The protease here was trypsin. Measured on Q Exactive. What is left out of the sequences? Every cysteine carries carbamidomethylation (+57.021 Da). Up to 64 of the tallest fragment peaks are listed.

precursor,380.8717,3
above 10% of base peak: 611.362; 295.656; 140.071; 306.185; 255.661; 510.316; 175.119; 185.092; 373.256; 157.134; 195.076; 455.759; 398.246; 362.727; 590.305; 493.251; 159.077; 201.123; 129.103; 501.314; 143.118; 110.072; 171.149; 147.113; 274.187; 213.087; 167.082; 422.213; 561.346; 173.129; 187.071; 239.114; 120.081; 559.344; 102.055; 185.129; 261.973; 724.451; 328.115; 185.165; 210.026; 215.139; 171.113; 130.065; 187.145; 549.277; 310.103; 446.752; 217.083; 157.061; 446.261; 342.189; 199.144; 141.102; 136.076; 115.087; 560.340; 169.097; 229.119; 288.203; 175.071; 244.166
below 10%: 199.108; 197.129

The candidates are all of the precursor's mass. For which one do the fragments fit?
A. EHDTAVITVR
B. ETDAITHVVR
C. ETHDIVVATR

B; ETDAITHVVR. Count the b and y ions that match: 2 for A, 11 for B and 2 for C.

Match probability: 99%
Annotated peaks: {"y5": 611.362, "y5++": 306.185, "y4++": 255.661, "y4": 510.316, "y1": 175.119, "y3": 373.256, "y8++": 455.759, "y7++": 398.246, "y6++": 362.727, "imm(H)": 110.072, "y2": 274.187, "b2-H2O": 213.087, "a1": 102.055, "y6": 724.451, "b3-H2O": 328.115, "y8-H2O++": 446.752}